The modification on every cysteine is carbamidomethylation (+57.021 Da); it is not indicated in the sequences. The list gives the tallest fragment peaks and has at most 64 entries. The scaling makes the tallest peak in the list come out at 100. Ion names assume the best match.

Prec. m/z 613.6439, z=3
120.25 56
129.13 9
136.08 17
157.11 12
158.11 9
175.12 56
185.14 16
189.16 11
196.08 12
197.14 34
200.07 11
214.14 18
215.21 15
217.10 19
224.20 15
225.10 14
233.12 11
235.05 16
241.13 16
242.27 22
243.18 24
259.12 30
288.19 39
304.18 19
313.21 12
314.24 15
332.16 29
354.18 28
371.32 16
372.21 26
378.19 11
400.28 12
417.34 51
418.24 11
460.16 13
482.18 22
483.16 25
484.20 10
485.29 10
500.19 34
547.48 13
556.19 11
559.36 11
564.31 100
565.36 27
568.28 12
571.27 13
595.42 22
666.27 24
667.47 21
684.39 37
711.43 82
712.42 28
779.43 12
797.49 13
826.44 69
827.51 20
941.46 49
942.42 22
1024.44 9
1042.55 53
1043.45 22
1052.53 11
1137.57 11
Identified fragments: 175.12 [y1] | 304.18 [y2] | 417.34 [y3] | 564.31 [y4] | 711.43 [y5] | 826.44 [y6] | 941.46 [y7] | 1042.55 [y8] | 242.27 [b2] | 371.32 [b3] | 500.19 [b4] | 684.39 [b6] | 797.49 [b7] | 157.11 [y1-H2O] | 400.28 [y3-NH3] | 1137.57 [y9-H2O] | 224.20 [b2-H2O] | 354.18 [b3-NH3] | 595.42 [b5-H2O] | 779.43 [b7-H2O] | 214.14 [a2] | 120.25 [imm F] | 418.24 [y3 iso1] | 565.36 [y4 iso1] | 712.42 [y5 iso1] | 827.51 [y6 iso1] | 942.42 [y7 iso1] | 1043.45 [y8 iso1]
Peptide candidates:
1. QLEEIALTDDFFIER (confidence 0.99)
Modifications: none
Molecular formula: C83H127N19O28
Intensity explained: 61%
Bonds covered: 12 of 14
Residues the ladder does not order: Q1-L2, I5-A6

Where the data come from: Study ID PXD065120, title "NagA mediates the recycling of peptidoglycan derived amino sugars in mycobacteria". Sample organism: Mycolicibacterium smegmatis. Sample conditions: material: whole cells; medium: Middlebrook 7H9; time: mid-exponential phase (OD600 0.8); genotype: wild type. Digestion enzyme: trypsin. Instrument | Orbitrap Fusion. The fragment scans are low resolution (about ±0.5 m/z).